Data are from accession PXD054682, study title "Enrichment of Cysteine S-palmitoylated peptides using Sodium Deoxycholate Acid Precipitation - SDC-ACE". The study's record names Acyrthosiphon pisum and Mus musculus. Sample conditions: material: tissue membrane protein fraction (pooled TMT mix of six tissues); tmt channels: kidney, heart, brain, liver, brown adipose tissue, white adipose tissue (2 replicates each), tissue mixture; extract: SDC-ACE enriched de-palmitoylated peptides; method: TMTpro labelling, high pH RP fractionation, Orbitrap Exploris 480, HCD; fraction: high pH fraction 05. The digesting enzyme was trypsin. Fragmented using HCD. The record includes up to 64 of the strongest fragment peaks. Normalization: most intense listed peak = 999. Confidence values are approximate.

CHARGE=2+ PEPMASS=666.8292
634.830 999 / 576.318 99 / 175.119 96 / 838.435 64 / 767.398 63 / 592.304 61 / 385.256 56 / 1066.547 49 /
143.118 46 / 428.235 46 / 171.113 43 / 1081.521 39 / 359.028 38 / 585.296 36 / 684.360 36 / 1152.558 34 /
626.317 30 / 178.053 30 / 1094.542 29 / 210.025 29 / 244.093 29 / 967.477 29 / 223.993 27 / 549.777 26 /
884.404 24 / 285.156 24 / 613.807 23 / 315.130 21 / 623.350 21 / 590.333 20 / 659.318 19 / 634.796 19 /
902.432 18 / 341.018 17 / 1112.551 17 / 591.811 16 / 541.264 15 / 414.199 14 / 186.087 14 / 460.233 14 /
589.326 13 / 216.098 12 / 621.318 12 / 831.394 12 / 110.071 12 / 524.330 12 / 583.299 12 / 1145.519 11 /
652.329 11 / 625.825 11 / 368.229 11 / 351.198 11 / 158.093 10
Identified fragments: 143.118 [a2]; 158.093 [y1-NH3]; 171.113 [b2]; 175.119 [y1]; 285.156 [b3]; 351.198 [y5^2]; 368.229 [y3-NH3]; 385.256 [y3]; 414.199 [b4]; 428.235 [y7-CH4SO^2]; 460.233 [y7^2]; 524.330 [y4-NH3]; 634.830 [p-CH4SO^2]; 684.360 [y5-NH3]; 831.394 [y6-NH3]; 884.404 [b8-CH4SO]; 902.432 [y7-NH3]; 1094.542 [b10-CH4SO]; 1145.519 [y9-NH3]
Assignment: VANEAM(+15.99)C(+57.02)RPIR
Conf.: near certain, 99%
Modified residues: oxidation on M6 and carbamidomethylation on C7 | Molecular formula: C53H93N19O17S2 | Calculated monoisotopic mass: 1331.6438 Da | Mass error: +0.0 ppm | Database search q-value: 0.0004 | Protein match: 5-oxoprolinase (Oplah, Q8K010) | Residues: 460-470 | Species: Mus musculus | Neutral mass: 1331.644 Da | Order not shown by the fragments: V1-A2, A5-M6, C7-R8, P9-I10